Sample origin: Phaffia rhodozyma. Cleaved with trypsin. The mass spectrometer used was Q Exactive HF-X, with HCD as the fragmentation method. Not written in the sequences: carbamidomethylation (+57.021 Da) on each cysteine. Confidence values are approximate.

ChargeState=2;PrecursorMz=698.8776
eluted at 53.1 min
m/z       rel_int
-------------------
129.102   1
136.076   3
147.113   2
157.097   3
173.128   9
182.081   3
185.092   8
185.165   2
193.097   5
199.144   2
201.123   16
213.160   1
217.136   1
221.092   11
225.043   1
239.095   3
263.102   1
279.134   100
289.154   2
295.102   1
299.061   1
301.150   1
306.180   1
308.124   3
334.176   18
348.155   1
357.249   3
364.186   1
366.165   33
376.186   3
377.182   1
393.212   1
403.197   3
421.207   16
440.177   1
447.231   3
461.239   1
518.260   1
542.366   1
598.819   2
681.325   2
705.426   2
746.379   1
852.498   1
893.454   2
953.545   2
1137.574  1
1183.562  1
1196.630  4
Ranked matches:
- SLGGETFYGKPLK | high, 99%
Calculated mass: 1395.7398 Da; Explained intensity: 16%; Bond coverage: 7 of 12; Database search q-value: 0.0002; Precursor neutral mass: 1395.741 Da; Stretches of unproven order: S1-L2, G3-E5, G9-K10, P11-L12
Peak annotations: 129.102 [y1-H2O] | 136.076 [immonium Y] | 147.113 [y1] | 173.128 [a2] | 201.123 [b2] | 357.249 [y3] | 542.366 [y5] | 598.819 [y11^2+] | 705.426 [y6] | 852.498 [y7] | 953.545 [y8] | 1196.630 [y11]